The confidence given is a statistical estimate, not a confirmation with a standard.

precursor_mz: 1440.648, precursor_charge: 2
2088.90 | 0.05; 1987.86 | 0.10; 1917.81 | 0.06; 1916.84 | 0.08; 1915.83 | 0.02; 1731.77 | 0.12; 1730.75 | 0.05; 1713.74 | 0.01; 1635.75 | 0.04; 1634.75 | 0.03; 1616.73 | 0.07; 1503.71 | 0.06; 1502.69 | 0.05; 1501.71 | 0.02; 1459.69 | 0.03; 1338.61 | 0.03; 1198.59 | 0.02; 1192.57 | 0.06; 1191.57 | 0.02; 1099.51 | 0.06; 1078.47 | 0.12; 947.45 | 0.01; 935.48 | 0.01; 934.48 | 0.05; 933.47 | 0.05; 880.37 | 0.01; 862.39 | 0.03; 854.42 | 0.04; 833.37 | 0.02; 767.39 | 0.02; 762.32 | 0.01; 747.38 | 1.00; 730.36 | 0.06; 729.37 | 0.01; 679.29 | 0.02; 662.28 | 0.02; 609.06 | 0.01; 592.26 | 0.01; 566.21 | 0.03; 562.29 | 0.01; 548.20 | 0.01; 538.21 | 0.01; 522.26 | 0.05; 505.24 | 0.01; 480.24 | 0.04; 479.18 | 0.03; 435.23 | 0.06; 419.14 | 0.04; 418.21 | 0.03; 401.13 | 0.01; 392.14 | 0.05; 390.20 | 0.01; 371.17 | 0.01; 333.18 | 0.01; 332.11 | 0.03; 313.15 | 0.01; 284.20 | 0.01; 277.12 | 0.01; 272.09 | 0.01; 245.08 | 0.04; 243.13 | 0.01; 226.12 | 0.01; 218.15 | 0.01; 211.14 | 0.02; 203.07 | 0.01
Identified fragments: 435.23 is y3 +PYR, 522.26 is y4 +S, 747.38 is y6 +PQ, 862.39 is y7 +D, 1078.47 is y9 +SE, 1191.57 is y10 +L, 1338.61 is y11 +F, 1501.71 is y12 +Y, 1616.73 is y13 +D, 1730.75 is y14 +N, 1916.84 is y15 +W, 1987.86 is y16 +A, 2088.90 is y17 +T, 679.29 is b6, 418.21 is y3-NH3, 505.24 is y4-NH3, 729.37 is y6-H2O, 730.36 is y6-NH3, 1713.74 is y14-NH3, 203.07 is internal SD, 226.12 is internal PQ, 245.08 is internal DE, 277.12 is internal EF, 313.15 is internal PQS, 332.11 is internal SDE, 392.14 is internal DEF, 419.14 is internal SSDE, 479.18 is internal SDEF
Suggested sequence: ISSDEFLTAWNDYFLSEDPQSPYR (prob. 0.99)
Modifications: none
Chemical formula: C131H182N30O44
Theoretical neutral mass: 2879.2926 Da
Share of listed intensity explained: 66%
Backbone bonds with an ion: 14 of 23
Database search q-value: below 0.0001
Organism: Schistosoma mansoni
Measured neutral mass: 2879.281 Da
Order not shown by the fragments: I1-F6, S16-E17, P19-Q20, P22-R24

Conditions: The sample was sourced from Schistosoma mansoni. Conditions of this sample: material: male posterior third (back end); time: adult, 45 days after mouse infection; sex: male. Proteins were cut into peptides with trypsin.